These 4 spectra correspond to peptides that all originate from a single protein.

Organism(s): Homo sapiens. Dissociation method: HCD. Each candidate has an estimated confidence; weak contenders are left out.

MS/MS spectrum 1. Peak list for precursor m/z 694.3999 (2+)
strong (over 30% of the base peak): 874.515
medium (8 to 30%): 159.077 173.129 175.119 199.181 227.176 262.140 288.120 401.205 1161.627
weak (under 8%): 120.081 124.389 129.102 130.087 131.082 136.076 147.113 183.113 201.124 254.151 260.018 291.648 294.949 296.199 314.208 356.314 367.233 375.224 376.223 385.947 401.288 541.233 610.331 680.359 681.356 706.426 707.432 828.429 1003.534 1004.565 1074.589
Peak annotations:
y1 +R	175.119
y3 +LI	401.288
y6 +GTF	706.426
y8 +PA	874.515
y10 +AE	1074.589
y11 +S	1161.627
b2 +LL	227.176
b3 +S	314.208
b3-H2O	296.199
b4-H2O	367.233
a2	199.181
int SA-CO	131.082
int SA	159.077
int LS-CO	173.129
int LS-H2O	183.113
int LS	201.124
int SAE	288.120
int LSAE	401.205
F immonium	120.081
Call: LLSAEPAGTFLIR
Confidence in the match: 99%

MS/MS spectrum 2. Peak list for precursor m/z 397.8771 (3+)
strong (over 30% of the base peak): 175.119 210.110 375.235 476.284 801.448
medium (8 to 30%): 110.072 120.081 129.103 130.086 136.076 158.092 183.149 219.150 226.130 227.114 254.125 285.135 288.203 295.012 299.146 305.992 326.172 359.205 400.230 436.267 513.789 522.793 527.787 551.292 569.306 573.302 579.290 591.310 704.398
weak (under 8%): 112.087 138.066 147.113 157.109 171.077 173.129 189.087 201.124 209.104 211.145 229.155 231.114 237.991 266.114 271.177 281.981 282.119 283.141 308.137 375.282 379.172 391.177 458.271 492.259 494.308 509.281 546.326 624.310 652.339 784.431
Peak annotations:
y1 +R	175.119
y2 +L	288.203
y3 +S	375.235
y4 +T	476.284
y5 +D	591.310
y6 +L	704.398
y7 +P	801.448
y9^2+ +SR	522.793
b3 +M[Oxidation]SR	391.177
y1-H2O	157.109
y1-NH3	158.092
y2-NH3	271.177
y4-H2O	458.271
y5-H2O	573.302
y9-H2O^2+	513.789
b2-CH4SO	171.077
b6-CH4SO	652.339
int SL-CO	173.129
int PL-CO	183.149
int TS	189.087
int SL	201.124
int PL	211.145
int PLD	326.172
R-NH3 immonium	112.087
Call: M[Oxidation]SRPLDTSLR
Confidence in the match: 99%

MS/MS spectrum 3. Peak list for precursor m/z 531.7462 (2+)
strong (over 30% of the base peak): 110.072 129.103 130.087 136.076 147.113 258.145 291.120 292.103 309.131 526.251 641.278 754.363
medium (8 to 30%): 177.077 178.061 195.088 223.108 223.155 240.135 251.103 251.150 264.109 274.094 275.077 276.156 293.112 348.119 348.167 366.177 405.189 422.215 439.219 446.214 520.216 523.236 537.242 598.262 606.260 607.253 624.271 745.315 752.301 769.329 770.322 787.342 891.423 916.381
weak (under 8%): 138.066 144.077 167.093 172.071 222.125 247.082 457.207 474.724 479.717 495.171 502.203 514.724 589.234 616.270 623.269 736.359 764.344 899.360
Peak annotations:
y1 +K	147.113
y2 +E	276.156
y3 +Y	439.219
y4 +S	526.251
y5 +D	641.278
y6 +L	754.363
y7 +H	891.423
y7^2+	446.214
y8^2+ +G	474.724
b2 +NG	172.071
b3 +H	309.131
b4 +L	422.215
b5 +D	537.242
b6 +S	624.271
b7 +Y	787.342
b8 +E	916.381
y1-H2O	129.103
y1-NH3	130.087
y2-H2O	258.145
y5-H2O	623.269
y6-H2O	736.359
b3-H2O	291.120
b3-NH3	292.103
b4-NH3	405.189
b5-NH3	520.216
b6-H2O	606.260
b6-NH3	607.253
b7-H2O	769.329
b8-NH3	899.360
a2	144.077
precursor-NH3^2+	523.236
int GH-CO	167.093
int GH	195.088
int SY-CO	223.108
int HL-CO	223.155
int SY	251.103
int HL	251.150
int YE	293.112
int HLD	366.177
int DSYE	495.171
H immonium	110.072
Y immonium	136.076
Call: NGHLDSYEK
Confidence in the match: 99%

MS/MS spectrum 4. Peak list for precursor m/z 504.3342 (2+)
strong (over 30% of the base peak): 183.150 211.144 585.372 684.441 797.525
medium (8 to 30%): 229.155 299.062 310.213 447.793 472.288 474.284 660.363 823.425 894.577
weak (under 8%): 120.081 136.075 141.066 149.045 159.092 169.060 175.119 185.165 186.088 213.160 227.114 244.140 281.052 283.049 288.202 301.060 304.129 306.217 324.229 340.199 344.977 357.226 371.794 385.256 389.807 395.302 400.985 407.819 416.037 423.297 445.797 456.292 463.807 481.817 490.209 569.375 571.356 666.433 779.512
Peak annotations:
y2 +PL	229.155
y3 +R	385.256
y4 +S	472.288
y5 +L	585.372
y6 +V	684.441
y7 +L	797.525
y8 +P	894.577
y8^2+	447.793
b2 +IP	211.144
b3 +L	324.229
b4 +V	423.297
b7 +LSR	779.512
y6-H2O	666.433
b3-H2O	306.217
a2	183.150
a4	395.302
int LV-CO	185.165
int LV	213.160
int SR	244.140
int PLV	310.213
int LSR	357.226
int VLSR	456.292
Call: IPLVLSRPL
Confidence in the match: 99%

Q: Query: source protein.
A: Suppressor of cytokine signaling 3 (SOCS3, O14543).

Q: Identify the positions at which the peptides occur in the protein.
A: MSRPLDTSLR (12-21), LLSAEPAGTFLIR (59-71), IPLVLSRPL (174-182), NGHLDSYEK (198-206).

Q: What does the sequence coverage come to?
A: 41 of 225 residues; coverage 18%.